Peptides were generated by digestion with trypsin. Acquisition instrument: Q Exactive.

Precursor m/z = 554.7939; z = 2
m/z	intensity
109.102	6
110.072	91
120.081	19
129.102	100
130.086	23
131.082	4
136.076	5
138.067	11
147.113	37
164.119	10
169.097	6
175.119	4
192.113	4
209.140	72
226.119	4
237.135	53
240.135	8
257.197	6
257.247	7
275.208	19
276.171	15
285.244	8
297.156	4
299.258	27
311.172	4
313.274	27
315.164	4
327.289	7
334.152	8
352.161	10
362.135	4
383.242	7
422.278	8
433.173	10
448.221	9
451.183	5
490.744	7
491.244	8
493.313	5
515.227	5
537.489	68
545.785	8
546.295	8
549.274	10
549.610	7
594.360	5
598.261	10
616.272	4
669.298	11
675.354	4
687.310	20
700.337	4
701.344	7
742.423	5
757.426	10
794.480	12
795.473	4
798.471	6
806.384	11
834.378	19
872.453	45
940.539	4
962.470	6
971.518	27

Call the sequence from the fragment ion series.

The uncharged mass of the precursor at m/z 554.7939 (2+) is 1107.573 Da.

y ions in order from the C-terminus, measured from water plus a proton (19.018):
y1 147.113: +128.095 = K
y2 275.208: +128.095 = K
y3 422.278: +147.070 = F
y4 493.313: +71.035 = A
y5 594.360: +101.047 = T
y6 757.426: +163.066 = Y
y7 872.453: +115.027 = D
y8 971.518: +99.065 = V
Last y -> MH+ (whole peptide): 137.06 = H

From the N-terminus, the b series, with one proton (1.007) as its origin:
b2 237.135: +236.128 = possibly H + V
b3 352.161: +115.026 = D
b4 515.227: +163.066 = Y
b5 616.272: +101.045 = T
b6 687.310: +71.038 = A
b7 834.378: +147.068 = F
b8 962.470: +128.092 = K
Between the last b ion and the whole peptide (MH+ - H2O): 128.10 = K

The matched peptide reads HVDYTAFKK and has a calculated mass of 1107.571 Da.

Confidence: 0.99
Ions assigned: H immonium (110.072); F immonium (120.081); y1-H2O (129.102); y1-NH3 (130.086); Y immonium (136.076); y1 (147.113); a2 (209.140); b2 (237.135); y2-H2O (257.197); y2 (275.208); int. FK (276.171); b3-H2O (334.152); b3 (352.161); y3 (422.278); int. DYTA (451.183); y4 (493.313); b4 (515.227); precursor-H2O++ (545.785); y5 (594.360); b5-H2O (598.261); b5 (616.272); b6-H2O (669.298); b6 (687.310); y6 (757.426); a7 (806.384); b7 (834.378); y7 (872.453); b8 (962.470); y8 (971.518)